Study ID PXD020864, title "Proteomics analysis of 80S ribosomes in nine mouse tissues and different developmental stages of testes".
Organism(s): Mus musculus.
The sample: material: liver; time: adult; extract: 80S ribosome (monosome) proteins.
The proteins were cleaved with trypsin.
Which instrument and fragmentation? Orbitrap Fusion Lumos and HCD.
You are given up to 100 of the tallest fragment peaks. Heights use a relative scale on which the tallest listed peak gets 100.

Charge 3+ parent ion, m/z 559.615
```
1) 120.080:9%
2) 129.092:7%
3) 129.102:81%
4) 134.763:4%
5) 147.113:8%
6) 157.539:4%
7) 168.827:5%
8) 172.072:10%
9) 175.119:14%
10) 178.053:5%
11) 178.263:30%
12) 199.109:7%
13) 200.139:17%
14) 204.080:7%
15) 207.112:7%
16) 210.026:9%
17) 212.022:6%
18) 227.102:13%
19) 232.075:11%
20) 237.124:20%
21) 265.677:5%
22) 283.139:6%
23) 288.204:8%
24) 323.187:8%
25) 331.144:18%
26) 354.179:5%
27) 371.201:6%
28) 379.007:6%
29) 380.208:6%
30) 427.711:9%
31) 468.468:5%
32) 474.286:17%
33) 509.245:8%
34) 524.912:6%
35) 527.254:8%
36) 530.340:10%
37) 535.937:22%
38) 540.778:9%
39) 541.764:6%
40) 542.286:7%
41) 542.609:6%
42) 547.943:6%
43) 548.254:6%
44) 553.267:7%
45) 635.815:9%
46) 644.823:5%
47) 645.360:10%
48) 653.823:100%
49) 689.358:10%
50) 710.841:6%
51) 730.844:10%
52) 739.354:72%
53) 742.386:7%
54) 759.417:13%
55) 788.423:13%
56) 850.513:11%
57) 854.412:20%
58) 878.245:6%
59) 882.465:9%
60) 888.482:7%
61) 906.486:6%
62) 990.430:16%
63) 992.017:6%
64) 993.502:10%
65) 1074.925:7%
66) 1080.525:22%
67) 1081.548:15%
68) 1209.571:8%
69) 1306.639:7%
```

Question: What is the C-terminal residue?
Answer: It is arginine (R).

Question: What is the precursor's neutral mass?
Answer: Neutral mass = 3 × (m/z − 1.00728) = 1675.823 Da.

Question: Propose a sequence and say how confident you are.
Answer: AKGNPESSFNDKNLR
Probability correct: 0.99

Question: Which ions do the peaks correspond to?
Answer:
120.08 → b3-H2O++
172.07 → internal GN
175.12 → y1+
199.11 → internal PE-CO
200.14 → b2+
227.10 → internal PE
265.68 → y4++
288.20 → y2+
323.19 → y5++
354.18 → b4-NH3+
371.20 → b4+
380.21 → y6++
530.34 → y4+
535.94 → y14+++
540.78 → y9++
644.82 → y11-H2O++
645.36 → y5+
653.82 → y11++
710.84 → y12++
730.84 → y13-NH3++
739.35 → y13++
742.39 → y6-NH3+
759.42 → y6+
888.48 → y7-H2O+
906.49 → y7+
993.50 → y8+
1080.53 → y9+
1209.57 → y10+
1306.64 → y11+